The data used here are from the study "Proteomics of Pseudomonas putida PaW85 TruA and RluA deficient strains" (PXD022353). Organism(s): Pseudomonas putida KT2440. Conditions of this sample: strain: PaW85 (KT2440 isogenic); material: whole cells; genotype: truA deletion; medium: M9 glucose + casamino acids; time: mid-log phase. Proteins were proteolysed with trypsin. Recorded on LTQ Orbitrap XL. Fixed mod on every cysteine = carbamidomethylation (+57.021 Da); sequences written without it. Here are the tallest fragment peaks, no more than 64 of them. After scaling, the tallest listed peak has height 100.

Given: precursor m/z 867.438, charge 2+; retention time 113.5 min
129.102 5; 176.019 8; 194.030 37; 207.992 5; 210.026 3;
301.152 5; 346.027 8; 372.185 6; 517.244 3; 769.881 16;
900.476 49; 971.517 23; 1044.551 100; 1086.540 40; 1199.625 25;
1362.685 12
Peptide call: ATGAAYLDAPVSGGEVGAK (confidence 0.90)
PTMs: none | Elemental formula: C75H120N20O27 | Monoisotopic mass: 1732.8632 Da | Intensity explained: 49% | Backbone bonds with an ion: 6 of 18 | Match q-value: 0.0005 | Protein match: Tartronate semialdehyde reductase (glxR, Q88F01) | Species: Pseudomonas putida | Observed mass: 1732.861 Da
Identified fragments:
- 129.102: y1-H2O
- 301.152: b4
- 372.185: b5
- 517.244: b6-H2O
- 900.476: y10
- 971.517: y11
- 1086.540: y12
- 1199.625: y13
- 1362.685: y14